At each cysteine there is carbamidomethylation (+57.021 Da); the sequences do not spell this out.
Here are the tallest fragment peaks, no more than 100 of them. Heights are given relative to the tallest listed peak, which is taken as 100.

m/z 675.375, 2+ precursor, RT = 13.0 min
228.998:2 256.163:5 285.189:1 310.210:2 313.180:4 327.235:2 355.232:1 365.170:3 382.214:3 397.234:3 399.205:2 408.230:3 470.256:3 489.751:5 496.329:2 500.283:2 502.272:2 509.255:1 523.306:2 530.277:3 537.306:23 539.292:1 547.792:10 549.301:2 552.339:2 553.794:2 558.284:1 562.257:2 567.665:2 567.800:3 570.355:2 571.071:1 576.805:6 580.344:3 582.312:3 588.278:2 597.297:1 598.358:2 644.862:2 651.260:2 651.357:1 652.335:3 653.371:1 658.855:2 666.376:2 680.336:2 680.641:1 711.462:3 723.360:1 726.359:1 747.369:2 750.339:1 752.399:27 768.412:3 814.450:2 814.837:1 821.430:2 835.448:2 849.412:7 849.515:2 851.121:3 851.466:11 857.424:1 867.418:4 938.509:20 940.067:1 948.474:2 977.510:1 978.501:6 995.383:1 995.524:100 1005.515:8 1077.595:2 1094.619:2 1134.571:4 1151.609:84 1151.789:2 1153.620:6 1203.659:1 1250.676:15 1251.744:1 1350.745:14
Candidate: VVGVGSVTNPHGVK [0.99]
Molecular formula: C59H100N18O18 | Backbone bonds with an ion: 10 of 13 | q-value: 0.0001 | Protein: EF-hand domain-containing protein (PDIGIT_LOCUS15323, A0A9W4UTV9) | Neutral mass: 1348.735 Da | Order not fixed by the main ion series: P10-V13
Annotated peaks: b3 at 256.163 | y3-H2O at 285.189 | a4 at 327.235 | b4 at 355.232 | y10-NH3++ at 489.751 | y5 at 537.306 | y11-NH3++ at 539.292 | y11++ at 547.792 | y12-NH3++ at 567.800 | a7 at 570.355 | b7-H2O at 580.344 | b7 at 598.358 | y6 at 651.357 | precursor-H2O++ at 666.376 | y7 at 752.399 | y8 at 851.466 | y9 at 938.509 | y10-H2O at 977.510 | y10-NH3 at 978.501 | y10 at 995.524 | y12-NH3 at 1134.571 | y12 at 1151.609 | b13 at 1203.659 | y13 at 1250.676

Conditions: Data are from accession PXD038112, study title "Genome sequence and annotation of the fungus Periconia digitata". The biological material was derived from Periconia digitata. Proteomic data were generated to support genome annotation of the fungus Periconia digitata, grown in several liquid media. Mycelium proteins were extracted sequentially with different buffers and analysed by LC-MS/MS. Recorded for this sample: strain: Y3 (CNCM I-4278); material: mycelium. Enzymatic digestion was performed using trypsin. Which instrument? timsTOF Pro.